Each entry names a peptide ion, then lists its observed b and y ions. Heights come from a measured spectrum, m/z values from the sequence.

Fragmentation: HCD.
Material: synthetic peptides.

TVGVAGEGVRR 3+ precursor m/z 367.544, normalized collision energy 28
```text
175.119; 4 y1,
201.123; 7 b2,
244.159; 3 y4²⁺,
258.145; 1 b3,
337.191; 3 y6²⁺,
372.709; 9 y7²⁺,
422.243; 4 y8²⁺,
450.754; 100 y9²⁺,
500.288; 6 y10²⁺,
673.374; 1 y6,
744.411; 3 y7
```

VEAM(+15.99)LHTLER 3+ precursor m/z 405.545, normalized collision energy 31
```text
175.119; 62 y1,
229.118; 18 b2,
304.162; 13 y2,
328.180; 46 y5²⁺,
384.722; 14 y6²⁺,
417.246; 26 y3,
458.239; 12 y7²⁺,
493.758; 30 y8²⁺,
518.293; 99 y4,
558.279; 14 y9²⁺,
655.352; 100 y5,
768.436; 57 y6
```

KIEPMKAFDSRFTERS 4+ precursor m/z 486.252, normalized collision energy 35
```text
106.050; 8 y1,
242.186; 3 b2,
262.151; 2 y2,
371.229; 4 b3,
398.209; 9 y6²⁺,
399.731; 2 b7²⁺,
441.725; 100 y7²⁺,
448.562; 2 y11³⁺,
468.282; 3 b4,
492.241; 3 y4,
492.242; 3 y12³⁺,
499.239; 13 y8²⁺,
524.593; 25 y13³⁺,
572.773; 35 y9²⁺,
599.322; 7 b5,
608.291; 83 y10²⁺,
639.310; 6 y5,
672.339; 34 y11²⁺,
737.859; 10 y12²⁺,
786.385; 30 y13²⁺,
850.907; 3 y14²⁺
```

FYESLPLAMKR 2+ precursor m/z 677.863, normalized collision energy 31
```text
175.119; 8 y1,
303.214; 2 y2,
311.139; 24 b2,
358.218; 7 y6²⁺,
414.760; 1 y7²⁺,
434.254; 2 y3,
440.182; 7 b3,
458.276; 2 y8²⁺,
505.292; 4 y4,
522.797; 5 y9²⁺,
527.214; 7 b4,
604.329; 7 y10²⁺,
618.376; 3 y5,
640.298; 2 b5,
715.428; 100 y6,
828.512; 11 y7,
915.544; 28 y8,
1044.587; 38 y9,
1180.607; 1 b10,
1207.650; 3 y10
```

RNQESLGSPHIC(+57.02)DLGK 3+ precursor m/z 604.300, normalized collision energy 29
```text
147.113; 17 y1,
204.134; 20 y2,
271.151; 1 b2,
308.146; 3 b5²⁺,
317.218; 43 y3,
364.688; 1 b6²⁺,
393.199; 3 b7²⁺,
399.210; 2 b3,
421.713; 11 y7²⁺,
432.245; 2 y4,
436.715; 4 b8²⁺,
470.239; 51 y8²⁺,
485.241; 2 b9²⁺,
513.755; 4 y9²⁺,
528.253; 7 b4,
542.266; 5 y10²⁺,
553.771; 39 b10²⁺,
592.276; 19 y5,
610.313; 16 b11²⁺,
615.284; 16 b5,
642.324; 3 y12²⁺,
690.328; 7 b12²⁺,
705.360; 22 y6,
728.369; 9 b6,
747.841; 100 b13²⁺,
785.390; 17 b7,
804.383; 15 b14²⁺,
827.896; 1 y15²⁺,
832.894; 21 b15²⁺,
842.419; 20 y7,
872.422; 41 b8,
939.472; 16 y8,
969.475; 2 b9,
1026.504; 2 y9,
1083.525; 6 y10,
1106.534; 2 b10,
1219.618; 1 b11
```

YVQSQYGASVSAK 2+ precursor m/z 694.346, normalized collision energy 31
```text
147.113; 11 y1,
218.150; 10 y2,
263.139; 54 b2,
305.182; 41 y3,
391.198; 37 b3,
391.706; 1 y8²⁺,
404.250; 14 y4,
455.735; 1 y9²⁺,
478.230; 10 b4,
491.282; 33 y5,
499.251; 1 y10²⁺,
562.320; 14 y6,
563.280; 8 y11²⁺,
606.288; 7 b5,
612.815; 2 y12²⁺,
619.341; 89 y7,
769.352; 4 b6,
782.404; 83 y8,
897.410; 1 b8,
910.463; 24 y9,
997.495; 100 y10,
1125.553; 46 y11,
1224.622; 3 y12
```

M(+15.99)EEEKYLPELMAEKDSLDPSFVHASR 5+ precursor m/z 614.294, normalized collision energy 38
```text
175.119; 19 y1,
235.627; 34 y4²⁺,
262.151; 15 y2,
277.085; 20 b2,
285.161; 12 y5²⁺,
300.828; 2 y8³⁺,
333.188; 45 y3,
358.696; 11 y6²⁺,
402.212; 14 y7²⁺,
406.128; 17 b3,
413.668; 3 b6²⁺,
444.218; 6 y12³⁺,
450.738; 77 y8²⁺,
470.247; 100 y4,
508.251; 8 y9²⁺,
535.170; 15 b4,
569.315; 52 y5,
583.258; 3 b9²⁺,
597.289; 3 y16³⁺,
608.309; 3 y11²⁺,
665.823; 2 y12²⁺,
716.384; 30 y6,
729.870; 7 y13²⁺,
794.392; 2 y14²⁺,
803.416; 38 y7,
826.329; 19 b6,
829.910; 4 y15²⁺,
895.431; 5 y16²⁺,
900.469; 88 y8,
939.413; 8 b7,
1015.496; 16 y9,
1016.494; 8 y18²⁺,
1128.580; 3 y10,
1215.612; 7 y11,
1330.639; 6 y12
```

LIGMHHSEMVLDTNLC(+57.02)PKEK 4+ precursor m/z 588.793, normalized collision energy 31
```text
147.113; 64 y1,
227.175; 38 b2,
276.155; 14 y2,
284.197; 10 b3,
404.250; 13 y3,
453.219; 29 b8²⁺,
495.258; 10 y8²⁺,
501.303; 100 y4,
518.739; 12 b9²⁺,
552.771; 10 y9²⁺,
568.273; 37 b10²⁺,
609.313; 45 y10²⁺,
661.334; 100 y5,
682.328; 10 b12²⁺,
689.355; 10 b6,
709.332; 57 y18³⁺,
747.027; 14 y19³⁺,
774.418; 39 y6,
776.387; 15 b7,
832.405; 16 y14²⁺,
846.416; 13 b15²⁺,
888.461; 42 y7,
989.508; 31 y8,
1063.495; 10 y18²⁺,
1104.535; 37 y9,
1217.620; 29 y10
```

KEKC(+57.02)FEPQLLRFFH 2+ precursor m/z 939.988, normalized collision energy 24
```text
156.077; 62 y1,
386.240; 23 b3,
450.214; 15 y3,
693.339; 16 b5,
811.419; 78 y12²⁺,
822.381; 80 b6,
862.453; 100 b13²⁺,
875.940; 49 y13²⁺,
1057.594; 88 y8,
1186.637; 17 y9
```

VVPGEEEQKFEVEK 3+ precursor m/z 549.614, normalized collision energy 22
```text
147.113; 1 y1,
199.144; 16 b2,
276.155; 1 y2,
375.224; 1 y3,
454.248; 1 y7²⁺,
504.266; 1 y4,
583.290; 1 y9²⁺,
647.812; 1 y10²⁺,
651.335; 1 y5,
676.322; 2 y11²⁺,
724.849; 100 y12²⁺,
774.383; 1 y13²⁺,
907.488; 1 y7
```

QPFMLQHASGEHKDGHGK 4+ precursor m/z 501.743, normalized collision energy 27
```text
147.113; 3 y1,
204.134; 10 y2,
321.172; 10 y6²⁺,
373.187; 2 b3,
389.701; 27 y7²⁺,
398.215; 6 y4,
420.534; 24 y12³⁺,
463.220; 12 y13³⁺,
482.733; 2 y9²⁺,
500.915; 100 y14³⁺,
513.242; 18 y5,
526.249; 21 y10²⁺,
544.595; 81 y15³⁺,
561.768; 33 y11²⁺,
593.618; 80 y16³⁺,
619.953; 19 b17³⁺,
625.969; 8 y17³⁺,
630.297; 52 y12²⁺,
641.337; 9 y6,
694.327; 6 y13²⁺,
750.869; 15 y14²⁺,
816.389; 3 y15²⁺
```